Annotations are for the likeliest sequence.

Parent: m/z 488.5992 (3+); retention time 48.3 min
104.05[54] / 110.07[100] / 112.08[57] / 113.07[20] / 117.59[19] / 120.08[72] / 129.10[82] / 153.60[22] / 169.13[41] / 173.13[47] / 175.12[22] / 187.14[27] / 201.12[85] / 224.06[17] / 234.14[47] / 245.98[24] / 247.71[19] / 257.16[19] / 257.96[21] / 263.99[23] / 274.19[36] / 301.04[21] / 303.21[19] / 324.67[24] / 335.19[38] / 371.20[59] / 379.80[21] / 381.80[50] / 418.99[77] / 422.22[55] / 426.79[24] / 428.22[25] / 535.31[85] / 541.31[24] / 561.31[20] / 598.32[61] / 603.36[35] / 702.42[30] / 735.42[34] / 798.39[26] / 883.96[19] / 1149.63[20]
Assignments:
* 234.14 = y2
* 335.19 = y3
* 422.22 = y4
* 535.31 = y5
* 735.42 = y7
* 371.20 = b3
* 428.22 = b4
* 541.31 = b5
* 598.32 = b6
* 129.10 = y1-H2O
* 120.08 = b2-NH3++
* 798.39 = b8-H2O
* 104.05 = immonium M
Putative peptide: VRN(deam)GIGMSILSTSK (confidence 85%)
Molecular formula: C61H110N18O21S
Monoisotopic mass: 1462.7814 Da
Mass error: -3.8 ppm
Matched intensity: 41%
From protein: Small ribosomal subunit protein uS8 (rpsH, A0A0K2G9M0)
Protein positions: 96-109
Organism: Nitrospira moscoviensis
Residues the ladder does not order: V1-N3, S8-I9, S13-K14

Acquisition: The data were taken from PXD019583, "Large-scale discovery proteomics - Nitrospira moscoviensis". The sample was taken from Nitrospira moscoviensis. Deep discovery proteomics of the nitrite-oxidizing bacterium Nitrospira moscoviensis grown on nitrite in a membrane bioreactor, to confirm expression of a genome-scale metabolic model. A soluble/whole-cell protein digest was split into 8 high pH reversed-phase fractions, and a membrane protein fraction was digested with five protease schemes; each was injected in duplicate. Recorded for this sample: run type: fraction series; strain: M-1; genome: NZ_CP011801.1; material: cells; medium: NOB mineral salts medium with nitrite; setting: membrane bioreactor, steady state; extract: soluble protein fraction, high pH reversed-phase fractionated; fraction: high pH fraction 7. enzyme=trypsin. Data acquired on Q Exactive.